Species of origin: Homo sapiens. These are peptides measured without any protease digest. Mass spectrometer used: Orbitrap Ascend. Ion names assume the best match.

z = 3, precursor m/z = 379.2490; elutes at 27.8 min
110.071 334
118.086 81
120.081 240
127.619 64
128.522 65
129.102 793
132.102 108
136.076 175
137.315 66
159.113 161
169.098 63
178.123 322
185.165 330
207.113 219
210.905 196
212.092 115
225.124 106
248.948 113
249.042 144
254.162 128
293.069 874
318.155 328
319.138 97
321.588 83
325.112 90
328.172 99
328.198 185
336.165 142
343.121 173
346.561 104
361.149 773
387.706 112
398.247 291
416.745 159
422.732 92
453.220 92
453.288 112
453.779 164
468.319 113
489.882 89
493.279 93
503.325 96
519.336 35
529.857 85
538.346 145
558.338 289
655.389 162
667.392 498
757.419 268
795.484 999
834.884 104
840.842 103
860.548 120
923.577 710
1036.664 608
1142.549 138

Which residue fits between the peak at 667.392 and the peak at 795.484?
gap=128.092; residue=lysine (K); residue mass=128.095

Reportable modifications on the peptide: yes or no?
Modifications to report: none.

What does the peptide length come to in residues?
Number of residues: 9.

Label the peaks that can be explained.
110.07 = H immonium, 132.10 = y1+, 185.17 = a2+, 398.25 = y6++, 453.29 = y7-H2O++, 453.78 = y7-NH3++, 538.35 = y4+, 667.39 = y5+, 795.48 = y6+, 923.58 = y7+, 1036.66 = y8+

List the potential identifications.
VLKKELRHL (very high)